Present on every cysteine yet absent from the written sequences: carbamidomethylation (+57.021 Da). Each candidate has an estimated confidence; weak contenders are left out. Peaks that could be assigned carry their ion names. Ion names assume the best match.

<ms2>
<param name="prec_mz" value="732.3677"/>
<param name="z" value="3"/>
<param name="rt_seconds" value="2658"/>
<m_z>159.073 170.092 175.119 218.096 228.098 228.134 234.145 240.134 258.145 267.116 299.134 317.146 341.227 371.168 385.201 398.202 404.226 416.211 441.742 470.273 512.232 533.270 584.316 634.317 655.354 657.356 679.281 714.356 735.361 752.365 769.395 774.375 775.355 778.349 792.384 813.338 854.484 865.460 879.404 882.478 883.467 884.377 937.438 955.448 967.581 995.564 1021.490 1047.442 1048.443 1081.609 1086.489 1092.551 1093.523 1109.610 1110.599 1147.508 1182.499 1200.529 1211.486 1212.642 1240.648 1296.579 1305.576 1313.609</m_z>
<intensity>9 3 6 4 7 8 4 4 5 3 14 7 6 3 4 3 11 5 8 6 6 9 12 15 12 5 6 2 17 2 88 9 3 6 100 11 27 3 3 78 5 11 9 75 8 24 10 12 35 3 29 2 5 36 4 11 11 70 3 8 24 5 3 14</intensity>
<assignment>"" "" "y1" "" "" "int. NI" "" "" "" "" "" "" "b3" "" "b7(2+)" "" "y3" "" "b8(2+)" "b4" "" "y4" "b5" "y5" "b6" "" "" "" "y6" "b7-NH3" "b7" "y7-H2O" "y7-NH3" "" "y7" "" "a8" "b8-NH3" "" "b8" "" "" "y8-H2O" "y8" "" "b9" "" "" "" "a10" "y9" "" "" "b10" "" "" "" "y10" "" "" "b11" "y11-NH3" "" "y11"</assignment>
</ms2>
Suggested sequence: RLAENANIINMYGTTETQR (firm, 99%)
PTMs: none | Calculated monoisotopic mass: 2194.0801 Da | Backbone bonds with an ion: 15 of 18 | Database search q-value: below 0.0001 | Precursor neutral mass: 2194.081 Da | Order not shown by the fragments: R1-A3, T17-Q18

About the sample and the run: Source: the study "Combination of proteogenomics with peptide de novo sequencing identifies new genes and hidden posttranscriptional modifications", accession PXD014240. Sample organism: Sordaria macrospora. Recorded for this sample: strain: R19027 (wild type); genotype: wild type; genome: PRJNA391581; material: mycelium; time: 7 days; medium: BMM liquid medium; method: trypsin digestion, pH 8. For digestion, trypsin was used.